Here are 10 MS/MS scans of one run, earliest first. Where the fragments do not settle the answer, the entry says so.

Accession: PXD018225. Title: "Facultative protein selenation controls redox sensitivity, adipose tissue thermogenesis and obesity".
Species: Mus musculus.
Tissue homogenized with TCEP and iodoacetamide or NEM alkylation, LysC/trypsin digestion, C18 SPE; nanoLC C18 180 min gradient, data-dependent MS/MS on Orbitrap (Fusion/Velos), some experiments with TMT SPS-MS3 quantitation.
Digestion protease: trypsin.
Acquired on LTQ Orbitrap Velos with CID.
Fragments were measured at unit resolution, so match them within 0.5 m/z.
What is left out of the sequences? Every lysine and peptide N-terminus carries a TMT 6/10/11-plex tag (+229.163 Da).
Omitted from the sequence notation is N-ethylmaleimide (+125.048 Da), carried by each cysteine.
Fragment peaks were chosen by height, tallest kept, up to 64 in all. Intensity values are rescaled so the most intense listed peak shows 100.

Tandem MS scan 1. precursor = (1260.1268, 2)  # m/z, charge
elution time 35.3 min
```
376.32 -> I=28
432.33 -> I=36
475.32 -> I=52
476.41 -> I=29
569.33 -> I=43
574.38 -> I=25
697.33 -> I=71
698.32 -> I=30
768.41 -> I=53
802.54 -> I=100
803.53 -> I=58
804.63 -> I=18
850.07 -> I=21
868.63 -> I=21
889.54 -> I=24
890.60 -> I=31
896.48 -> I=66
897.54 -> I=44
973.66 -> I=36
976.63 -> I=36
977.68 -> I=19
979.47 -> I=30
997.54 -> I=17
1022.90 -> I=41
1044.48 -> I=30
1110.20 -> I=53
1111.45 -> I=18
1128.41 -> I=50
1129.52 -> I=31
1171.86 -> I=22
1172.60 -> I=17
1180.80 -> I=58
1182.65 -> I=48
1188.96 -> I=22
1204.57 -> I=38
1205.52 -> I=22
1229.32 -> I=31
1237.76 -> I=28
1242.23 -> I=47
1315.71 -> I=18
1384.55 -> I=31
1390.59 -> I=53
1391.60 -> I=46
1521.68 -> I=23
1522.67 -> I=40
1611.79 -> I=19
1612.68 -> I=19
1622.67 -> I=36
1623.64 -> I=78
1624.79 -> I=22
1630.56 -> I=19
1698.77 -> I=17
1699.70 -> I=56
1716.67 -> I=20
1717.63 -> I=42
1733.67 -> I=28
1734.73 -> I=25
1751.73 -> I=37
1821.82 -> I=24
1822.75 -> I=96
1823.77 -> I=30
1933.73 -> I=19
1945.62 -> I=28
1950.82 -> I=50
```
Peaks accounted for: y1 at 376.32, b2 at 432.33, y2 at 475.32, b3 at 569.33, y3 at 574.38, b4 at 697.33, b4+i at 698.32, b5 at 768.41, y5 at 802.54, y5+i at 803.53, y6 at 889.54, b6 at 896.48, b6+i at 897.54, y7 at 976.63, y7+i at 977.68, b7-18 at 979.47, b7 at 997.54, y16^2 at 1044.48, b8 at 1128.41, b8+i at 1129.52, y8 at 1204.57, y8+i at 1205.52, y10 at 1390.59, y10+i at 1391.60, y11 at 1521.68, b12-18 at 1611.79, y12 at 1622.67, b13-18 at 1698.77, b13-17 at 1699.70, b13 at 1716.67, y14 at 1821.82
Candidate sequences: {"AMHQAQTMEGCSSPMVVK with an M+1 precursor": "99%"}
Explained intensity: 52%
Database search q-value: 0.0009
Taxon: Mus musculus
Neutral mass: 2518.239 Da (M+1 peak)

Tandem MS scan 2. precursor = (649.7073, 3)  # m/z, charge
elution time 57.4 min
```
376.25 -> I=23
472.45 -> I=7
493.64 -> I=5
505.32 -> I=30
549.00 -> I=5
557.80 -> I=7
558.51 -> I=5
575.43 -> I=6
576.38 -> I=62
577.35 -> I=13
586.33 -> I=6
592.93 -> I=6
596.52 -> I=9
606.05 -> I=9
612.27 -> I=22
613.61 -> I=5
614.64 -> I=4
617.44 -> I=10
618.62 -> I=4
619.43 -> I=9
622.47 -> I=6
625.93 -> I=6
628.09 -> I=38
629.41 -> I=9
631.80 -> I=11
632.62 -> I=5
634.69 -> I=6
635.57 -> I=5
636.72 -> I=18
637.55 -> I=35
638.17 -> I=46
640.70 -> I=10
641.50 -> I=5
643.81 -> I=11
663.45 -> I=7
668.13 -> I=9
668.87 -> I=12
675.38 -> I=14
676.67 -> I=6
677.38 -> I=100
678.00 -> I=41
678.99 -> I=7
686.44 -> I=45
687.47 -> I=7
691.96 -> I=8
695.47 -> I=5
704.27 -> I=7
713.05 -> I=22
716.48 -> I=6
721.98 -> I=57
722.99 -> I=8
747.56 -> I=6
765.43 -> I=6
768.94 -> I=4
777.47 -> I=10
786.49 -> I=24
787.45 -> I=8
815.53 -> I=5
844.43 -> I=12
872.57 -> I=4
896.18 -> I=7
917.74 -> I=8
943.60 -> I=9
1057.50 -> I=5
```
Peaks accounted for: y1 at 376.25, y2 at 505.32, b8^2 at 557.80, y3 at 576.38, y3+i at 577.35, b10-18^2 at 628.09, b10^2 at 636.72, prec-18^3 at 643.81, y4 at 675.38, b11-18^2 at 677.38, b11^2 at 686.44, b12-18^2 at 713.05, b4 at 716.48, b12^2 at 721.98, b13-18^2 at 777.47, b13^2 at 786.49, y6-18 at 815.53, b5 at 844.43, b6 at 943.60, b7 at 1057.50
Candidate sequences: {"LMEIQVNGGTVAEK": "99%"}
Precursor error: +4.5 ppm
Explained intensity: 55%
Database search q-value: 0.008
Taxon: Mus musculus
Neutral mass: 1946.100 Da

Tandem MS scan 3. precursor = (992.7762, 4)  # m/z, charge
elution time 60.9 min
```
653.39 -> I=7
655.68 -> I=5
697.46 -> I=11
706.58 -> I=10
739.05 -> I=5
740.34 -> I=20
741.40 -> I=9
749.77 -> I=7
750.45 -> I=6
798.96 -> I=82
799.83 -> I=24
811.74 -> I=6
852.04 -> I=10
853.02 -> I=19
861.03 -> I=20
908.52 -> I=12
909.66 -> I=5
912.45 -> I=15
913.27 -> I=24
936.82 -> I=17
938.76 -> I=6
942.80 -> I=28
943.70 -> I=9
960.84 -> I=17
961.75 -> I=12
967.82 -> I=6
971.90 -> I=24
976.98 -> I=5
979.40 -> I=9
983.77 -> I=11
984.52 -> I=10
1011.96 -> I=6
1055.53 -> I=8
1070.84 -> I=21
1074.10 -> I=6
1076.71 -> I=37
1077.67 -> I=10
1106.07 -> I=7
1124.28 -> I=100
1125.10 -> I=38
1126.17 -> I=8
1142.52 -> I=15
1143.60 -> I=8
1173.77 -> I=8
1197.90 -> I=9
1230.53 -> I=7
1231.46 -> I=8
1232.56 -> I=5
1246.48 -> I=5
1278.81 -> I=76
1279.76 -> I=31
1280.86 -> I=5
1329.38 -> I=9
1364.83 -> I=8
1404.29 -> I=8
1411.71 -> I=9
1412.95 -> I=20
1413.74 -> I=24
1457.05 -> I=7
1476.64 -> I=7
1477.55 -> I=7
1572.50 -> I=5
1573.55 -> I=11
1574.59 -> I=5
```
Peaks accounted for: b5 at 653.39, y13^2 at 739.05, b6 at 740.34, b6+i at 741.40, y22^3 at 853.02, b16^2 at 861.03, b8 at 908.52, y25^3 at 942.80, b9 at 1055.53, y29^3 at 1076.71, y19^2 at 1124.28, b10 at 1142.52, b10+i at 1143.60, y20^2 at 1173.77, b22^2 at 1246.48, y22^2 at 1278.81, y23^2 at 1329.38, y24^2 at 1364.83, y25-18^2 at 1404.29, b13 at 1411.71, y25^2 at 1413.74, y26^2 at 1457.05, y13 at 1476.64, y13+i at 1477.55
Candidate sequences: {"GPPTASPAM[Oxidation]SPATPLVPGATSKPGPAPYAMPEYQR with an M+1 precursor": "85%", "another sequence or form": "15%"}
Explained intensity: 46%
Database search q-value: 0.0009
Taxon: Mus musculus
Neutral mass: 3967.076 Da (M+1 peak)

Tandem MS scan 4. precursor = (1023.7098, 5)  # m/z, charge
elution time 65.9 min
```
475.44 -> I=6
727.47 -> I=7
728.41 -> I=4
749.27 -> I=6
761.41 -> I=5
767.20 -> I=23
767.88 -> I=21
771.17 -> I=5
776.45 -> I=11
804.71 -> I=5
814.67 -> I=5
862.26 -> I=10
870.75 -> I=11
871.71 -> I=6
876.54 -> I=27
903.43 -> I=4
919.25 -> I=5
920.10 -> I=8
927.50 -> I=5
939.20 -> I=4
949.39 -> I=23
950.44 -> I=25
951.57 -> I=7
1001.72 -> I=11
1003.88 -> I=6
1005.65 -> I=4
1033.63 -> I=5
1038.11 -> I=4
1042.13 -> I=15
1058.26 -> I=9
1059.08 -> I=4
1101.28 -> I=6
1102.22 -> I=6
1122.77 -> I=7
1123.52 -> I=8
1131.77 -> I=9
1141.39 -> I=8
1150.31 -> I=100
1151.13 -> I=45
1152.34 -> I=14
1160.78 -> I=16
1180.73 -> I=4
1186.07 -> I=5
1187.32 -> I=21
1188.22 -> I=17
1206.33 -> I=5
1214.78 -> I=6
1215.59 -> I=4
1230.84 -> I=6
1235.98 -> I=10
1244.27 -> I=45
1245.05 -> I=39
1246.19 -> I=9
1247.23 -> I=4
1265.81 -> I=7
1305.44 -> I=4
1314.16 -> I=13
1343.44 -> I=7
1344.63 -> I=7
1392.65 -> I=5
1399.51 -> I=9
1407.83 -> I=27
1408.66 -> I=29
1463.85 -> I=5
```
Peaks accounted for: y2 at 475.44, y4 at 727.47, y4+i at 728.41, y9^2 at 771.17, y10^2 at 814.67, y20^3 at 876.54, b5 at 949.39, y13^2 at 950.44, b13^2 or y15^2 at 1058.26, y17^2 at 1150.31, b15^2 at 1187.32, y18^2 at 1214.78, b16^2 at 1244.27, y20^2 at 1314.16, b19^2 or y8-18 at 1407.83
Candidate sequences: {"DYYYDPFKGDDYNEENPTEPSSEGTISDKEIVHDVK with an M+2 precursor": "90%"}
Explained intensity: 41%
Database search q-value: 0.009
Neutral mass: 5113.513 Da (M+2 peak)

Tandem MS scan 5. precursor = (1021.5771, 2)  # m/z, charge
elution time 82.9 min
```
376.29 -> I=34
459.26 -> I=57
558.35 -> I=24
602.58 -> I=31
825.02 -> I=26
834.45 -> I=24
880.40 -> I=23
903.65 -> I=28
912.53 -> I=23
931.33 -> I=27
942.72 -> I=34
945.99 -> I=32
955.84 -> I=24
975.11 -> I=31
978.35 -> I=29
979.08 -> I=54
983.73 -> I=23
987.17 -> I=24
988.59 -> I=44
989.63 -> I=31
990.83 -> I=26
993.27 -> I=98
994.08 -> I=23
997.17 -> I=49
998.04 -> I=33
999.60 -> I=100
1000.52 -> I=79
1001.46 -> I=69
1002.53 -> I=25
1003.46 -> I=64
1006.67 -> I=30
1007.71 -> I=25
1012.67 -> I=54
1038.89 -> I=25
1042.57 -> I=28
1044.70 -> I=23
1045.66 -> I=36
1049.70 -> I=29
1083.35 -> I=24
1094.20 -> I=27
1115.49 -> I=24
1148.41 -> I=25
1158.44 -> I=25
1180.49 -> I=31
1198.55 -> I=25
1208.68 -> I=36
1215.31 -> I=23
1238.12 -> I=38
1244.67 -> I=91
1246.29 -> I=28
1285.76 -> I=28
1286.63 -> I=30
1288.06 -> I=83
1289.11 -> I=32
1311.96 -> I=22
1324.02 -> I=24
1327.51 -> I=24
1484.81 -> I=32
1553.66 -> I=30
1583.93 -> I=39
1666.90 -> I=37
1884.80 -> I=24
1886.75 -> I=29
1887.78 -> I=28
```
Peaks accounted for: y1 at 376.29, b3 at 459.26, b4 at 558.35, y3 at 602.58, b6 at 834.45, y7-18 at 912.53, prec-18^2 at 1012.67, y8 at 1045.66, y9 at 1208.68, b11 at 1327.51, y11 at 1484.81, b13 at 1553.66, y12 at 1583.93, b14 at 1666.90
Candidate sequences: {"GGDVFEYN[Deamidated]SAGLLIK": "55%", "another sequence or form": "45%"}
Neutral mass: 2041.140 Da

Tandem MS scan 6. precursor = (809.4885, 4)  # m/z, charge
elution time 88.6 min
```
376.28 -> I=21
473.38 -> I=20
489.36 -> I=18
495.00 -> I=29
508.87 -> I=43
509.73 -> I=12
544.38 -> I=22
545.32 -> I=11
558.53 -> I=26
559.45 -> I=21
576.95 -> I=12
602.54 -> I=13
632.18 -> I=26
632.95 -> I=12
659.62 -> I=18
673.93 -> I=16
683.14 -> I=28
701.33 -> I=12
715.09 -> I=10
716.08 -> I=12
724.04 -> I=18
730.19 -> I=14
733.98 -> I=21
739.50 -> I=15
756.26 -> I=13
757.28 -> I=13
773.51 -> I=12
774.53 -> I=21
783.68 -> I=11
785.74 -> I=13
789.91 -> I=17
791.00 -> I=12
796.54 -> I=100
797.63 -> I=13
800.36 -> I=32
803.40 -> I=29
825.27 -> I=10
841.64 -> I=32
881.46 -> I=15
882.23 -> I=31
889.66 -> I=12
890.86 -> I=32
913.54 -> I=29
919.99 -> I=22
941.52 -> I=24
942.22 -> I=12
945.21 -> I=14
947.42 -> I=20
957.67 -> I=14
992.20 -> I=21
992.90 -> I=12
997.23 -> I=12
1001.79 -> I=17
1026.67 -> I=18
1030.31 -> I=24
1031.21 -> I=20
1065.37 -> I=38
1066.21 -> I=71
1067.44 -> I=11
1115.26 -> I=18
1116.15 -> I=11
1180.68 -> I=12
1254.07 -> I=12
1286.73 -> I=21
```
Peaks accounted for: none made
Candidate sequences: no reliable match
Neutral mass: 3233.925 Da

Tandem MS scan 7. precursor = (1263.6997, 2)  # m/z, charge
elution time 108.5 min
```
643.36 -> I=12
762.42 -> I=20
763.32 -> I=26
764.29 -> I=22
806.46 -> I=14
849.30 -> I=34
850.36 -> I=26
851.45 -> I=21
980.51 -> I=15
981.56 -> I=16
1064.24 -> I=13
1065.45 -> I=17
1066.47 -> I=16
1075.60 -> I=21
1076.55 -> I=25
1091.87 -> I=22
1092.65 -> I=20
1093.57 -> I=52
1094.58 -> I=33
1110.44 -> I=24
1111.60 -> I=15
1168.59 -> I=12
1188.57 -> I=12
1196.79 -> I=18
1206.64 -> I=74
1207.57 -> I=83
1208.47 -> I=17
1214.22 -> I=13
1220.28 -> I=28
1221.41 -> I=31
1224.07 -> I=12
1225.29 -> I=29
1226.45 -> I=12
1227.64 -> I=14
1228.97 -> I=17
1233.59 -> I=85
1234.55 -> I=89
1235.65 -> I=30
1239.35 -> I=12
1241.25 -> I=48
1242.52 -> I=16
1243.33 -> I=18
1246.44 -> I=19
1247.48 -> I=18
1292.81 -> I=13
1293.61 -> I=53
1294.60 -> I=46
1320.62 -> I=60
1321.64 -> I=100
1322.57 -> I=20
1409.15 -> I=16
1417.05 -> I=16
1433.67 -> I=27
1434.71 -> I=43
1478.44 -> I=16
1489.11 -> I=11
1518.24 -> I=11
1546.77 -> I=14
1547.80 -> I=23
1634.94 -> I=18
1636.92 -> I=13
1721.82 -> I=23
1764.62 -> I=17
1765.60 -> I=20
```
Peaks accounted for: b4 at 643.36, b5 at 806.46, b7 at 980.51, b8-18 at 1075.60, b8-17 at 1076.55, b8 at 1093.57, b8+i at 1094.58, b9-18 at 1188.57, b9 at 1206.64, y9 at 1233.59, b10 at 1293.61, b10+i at 1294.60, y10 at 1320.62, y11 at 1433.67, y12 at 1546.77, b13 at 1636.92
Candidate sequences: {"VVSQYSSLLSPMS[Formyl]VNAVMK": "35%", "another sequence or form": "65%"}
Neutral mass: 2525.385 Da

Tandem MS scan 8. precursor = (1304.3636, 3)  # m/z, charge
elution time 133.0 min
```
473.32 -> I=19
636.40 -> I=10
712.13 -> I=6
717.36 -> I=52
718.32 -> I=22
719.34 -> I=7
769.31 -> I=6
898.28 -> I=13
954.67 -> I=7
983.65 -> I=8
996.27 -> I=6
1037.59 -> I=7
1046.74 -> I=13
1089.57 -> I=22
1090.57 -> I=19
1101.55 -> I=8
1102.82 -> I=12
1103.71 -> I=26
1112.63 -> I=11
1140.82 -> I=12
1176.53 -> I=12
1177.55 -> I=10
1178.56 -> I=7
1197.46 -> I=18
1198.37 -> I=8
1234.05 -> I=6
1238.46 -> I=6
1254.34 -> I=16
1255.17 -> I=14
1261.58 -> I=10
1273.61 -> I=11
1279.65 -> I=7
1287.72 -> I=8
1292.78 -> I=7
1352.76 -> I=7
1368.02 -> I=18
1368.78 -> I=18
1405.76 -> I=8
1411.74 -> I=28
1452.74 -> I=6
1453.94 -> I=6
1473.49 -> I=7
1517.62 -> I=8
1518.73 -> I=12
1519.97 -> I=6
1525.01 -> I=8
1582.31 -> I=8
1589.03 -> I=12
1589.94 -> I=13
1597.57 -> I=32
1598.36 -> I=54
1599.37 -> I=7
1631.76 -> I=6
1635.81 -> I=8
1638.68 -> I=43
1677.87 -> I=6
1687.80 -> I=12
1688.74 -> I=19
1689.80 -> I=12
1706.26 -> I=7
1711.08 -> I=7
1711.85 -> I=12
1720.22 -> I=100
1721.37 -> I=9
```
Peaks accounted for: y2 at 473.32, y3 at 636.40, b5 at 717.36, b5+i at 718.32, b16^2 at 898.28, b17^2 at 954.67, b19-18^2 at 1046.74, y7 at 1089.57, b9 at 1101.55, b21^2 at 1140.82, y8 at 1176.53, y8+i at 1177.55, b22^2 at 1197.46, b10 at 1238.46, b23^2 at 1254.34, y9-18 at 1273.61, b25^2 at 1368.02, y24^2 at 1405.76, b26^2 at 1411.74, y11 at 1518.73, b28^2 at 1525.01, y28-18^2 at 1589.03, y28^2 at 1597.57, y12 at 1631.76, b30^2 at 1638.68, y13 at 1688.74, y13+i at 1689.80, b31^2 at 1720.22
Candidate sequences: {"AAETDPGMVHLALGSDLTTLGLNLN[Deamidated]SPENLYPK": "55%", "AAETDPGMVHLALGSDLTTLGLN[Deamidated]LNSPENLYPK": "30%", "another sequence or form": "15%"}
The site of the modification is ambiguous.
Taxon: Mus musculus
Neutral mass: 3910.069 Da

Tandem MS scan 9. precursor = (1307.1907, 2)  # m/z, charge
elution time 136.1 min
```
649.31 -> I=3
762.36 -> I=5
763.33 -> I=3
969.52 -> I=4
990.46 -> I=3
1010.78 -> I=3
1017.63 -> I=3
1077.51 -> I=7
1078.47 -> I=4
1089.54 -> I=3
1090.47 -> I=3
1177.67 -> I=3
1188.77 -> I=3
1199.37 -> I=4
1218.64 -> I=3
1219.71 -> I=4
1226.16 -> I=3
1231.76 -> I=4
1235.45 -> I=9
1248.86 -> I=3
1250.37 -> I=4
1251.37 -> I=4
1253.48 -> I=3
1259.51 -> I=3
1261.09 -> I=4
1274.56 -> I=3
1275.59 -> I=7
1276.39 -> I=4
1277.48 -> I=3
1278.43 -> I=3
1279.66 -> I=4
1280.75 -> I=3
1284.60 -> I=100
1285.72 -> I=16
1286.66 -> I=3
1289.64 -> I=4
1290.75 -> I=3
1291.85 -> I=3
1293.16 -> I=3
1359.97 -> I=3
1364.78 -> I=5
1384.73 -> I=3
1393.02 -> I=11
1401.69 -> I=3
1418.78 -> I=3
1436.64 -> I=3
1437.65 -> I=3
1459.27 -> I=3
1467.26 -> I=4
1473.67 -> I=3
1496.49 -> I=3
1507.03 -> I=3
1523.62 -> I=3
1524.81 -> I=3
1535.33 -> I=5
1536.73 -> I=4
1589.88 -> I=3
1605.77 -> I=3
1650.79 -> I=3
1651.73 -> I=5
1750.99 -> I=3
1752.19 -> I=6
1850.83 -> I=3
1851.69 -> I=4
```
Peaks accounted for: b4 at 649.31, b8 at 1077.51, b8+i at 1078.47, y11 at 1437.65, y12 at 1536.73, y13 at 1651.73
Candidate sequences: {"SFANTLVDVCAYAGSGN[Deamidated]VLK": "35%", "another sequence or form": "65%"}
Neutral mass: 2612.367 Da

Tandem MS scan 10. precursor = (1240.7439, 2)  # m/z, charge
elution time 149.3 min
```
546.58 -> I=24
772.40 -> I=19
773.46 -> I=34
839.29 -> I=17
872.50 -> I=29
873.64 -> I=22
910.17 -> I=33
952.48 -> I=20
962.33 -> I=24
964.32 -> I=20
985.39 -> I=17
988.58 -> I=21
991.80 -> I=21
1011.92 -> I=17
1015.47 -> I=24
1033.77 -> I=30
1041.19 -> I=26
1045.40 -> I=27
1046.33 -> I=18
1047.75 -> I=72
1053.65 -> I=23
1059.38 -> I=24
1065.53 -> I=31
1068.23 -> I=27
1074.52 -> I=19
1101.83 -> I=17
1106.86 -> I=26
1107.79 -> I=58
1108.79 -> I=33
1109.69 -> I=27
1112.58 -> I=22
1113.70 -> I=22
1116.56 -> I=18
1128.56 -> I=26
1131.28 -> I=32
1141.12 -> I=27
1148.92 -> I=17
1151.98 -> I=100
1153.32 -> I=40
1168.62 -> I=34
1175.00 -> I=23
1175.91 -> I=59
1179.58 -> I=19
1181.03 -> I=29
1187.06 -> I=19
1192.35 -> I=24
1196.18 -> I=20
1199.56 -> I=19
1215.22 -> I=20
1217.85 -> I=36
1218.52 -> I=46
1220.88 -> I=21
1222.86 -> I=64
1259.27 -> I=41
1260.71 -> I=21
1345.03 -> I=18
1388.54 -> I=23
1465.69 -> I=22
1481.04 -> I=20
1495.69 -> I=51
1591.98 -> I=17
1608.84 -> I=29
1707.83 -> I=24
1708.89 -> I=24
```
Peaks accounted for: y3 at 546.58, b5 at 773.46, b6 at 872.50, b7 at 985.39, y7 at 988.58, y9 at 1222.86, y12 at 1495.69, b13 at 1591.98, y13 at 1608.84, y14 at 1707.83, y14+i at 1708.89
Candidate sequences: {"TITDIVLN[Deamidated]GTAYVTLEIGK": "25%", "another sequence or form": "75%"}
Neutral mass: 2479.473 Da